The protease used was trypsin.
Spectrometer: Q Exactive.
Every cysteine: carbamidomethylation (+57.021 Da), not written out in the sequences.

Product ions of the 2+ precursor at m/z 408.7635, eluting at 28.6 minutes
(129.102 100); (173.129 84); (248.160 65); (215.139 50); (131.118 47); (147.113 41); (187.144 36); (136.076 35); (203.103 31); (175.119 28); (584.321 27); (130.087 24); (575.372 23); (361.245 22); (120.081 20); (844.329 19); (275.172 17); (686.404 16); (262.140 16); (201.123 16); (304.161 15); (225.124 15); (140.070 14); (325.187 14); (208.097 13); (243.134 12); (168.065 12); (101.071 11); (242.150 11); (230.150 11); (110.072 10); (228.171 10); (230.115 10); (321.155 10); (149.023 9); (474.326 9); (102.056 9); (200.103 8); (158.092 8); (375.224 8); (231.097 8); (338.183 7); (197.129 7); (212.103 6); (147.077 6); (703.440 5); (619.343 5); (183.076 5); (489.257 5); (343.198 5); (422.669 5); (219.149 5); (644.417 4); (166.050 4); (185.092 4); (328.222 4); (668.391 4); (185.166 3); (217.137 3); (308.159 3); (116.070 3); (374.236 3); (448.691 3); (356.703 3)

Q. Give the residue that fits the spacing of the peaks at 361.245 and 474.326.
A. A gap of 113.081 fits leucine or isoleucine (L/I), residue mass 113.084.

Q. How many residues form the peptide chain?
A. Peptide length = 7 residues.

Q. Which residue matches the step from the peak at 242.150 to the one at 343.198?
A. Between the peaks lies a gap of 101.048, matching threonine (T), for which the residue mass is 101.048.

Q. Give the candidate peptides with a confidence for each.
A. LQTIITK
Probability correct: 99%

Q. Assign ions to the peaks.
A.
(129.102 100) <y1-H2O>; (173.129 84) <unknown>; (248.160 65) <y2>; (215.139 50) <unknown>; (131.118 47) <unknown>; (147.113 41) <y1>; (187.144 36) <unknown>; (136.076 35) <unknown>; (203.103 31) <unknown>; (175.119 28) <unknown>; (584.321 27) <unknown>; (130.087 24) <y1-NH3>; (575.372 23) <y5>; (361.245 22) <y3>; (120.081 20) <unknown>; (844.329 19) <unknown>; (275.172 17) <unknown>; (686.404 16) <y6-NH3>; (262.140 16) <unknown>; (201.123 16) <unknown>; (304.161 15) <unknown>; (225.124 15) <b2-NH3>; (140.070 14) <unknown>; (325.187 14) <b3-H2O>; (208.097 13) <unknown>; (243.134 12) <unknown>; (168.065 12) <unknown>; (101.071 11) <Imm-Q>; (242.150 11) <b2>; (230.150 11) <y2-H2O>; (110.072 10) <unknown>; (228.171 10) <unknown>; (230.115 10) <unknown>; (321.155 10) <unknown>; (149.023 9) <unknown>; (474.326 9) <y4>; (102.056 9) <unknown>; (200.103 8) <unknown>; (158.092 8) <unknown>; (375.224 8) <unknown>; (231.097 8) <unknown>; (338.183 7) <unknown>; (197.129 7) <unknown>; (212.103 6) <unknown>; (147.077 6) <unknown>; (703.440 5) <y6>; (619.343 5) <unknown>; (183.076 5) <unknown>; (489.257 5) <unknown>; (343.198 5) <b3>; (422.669 5) <unknown>; (219.149 5) <unknown>; (644.417 4) <unknown>; (166.050 4) <unknown>; (185.092 4) <unknown>; (328.222 4) <int. TII>; (668.391 4) <unknown>; (185.166 3) <unknown>; (217.137 3) <unknown>; (308.159 3) <unknown>; (116.070 3) <unknown>; (374.236 3) <unknown>; (448.691 3) <unknown>; (356.703 3) <unknown>

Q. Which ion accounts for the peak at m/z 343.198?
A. Ion: b3. m/z: 343.198. Corresponds to the first 3 residues (LQT), charge 1+.

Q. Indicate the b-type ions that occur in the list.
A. b2 and b3.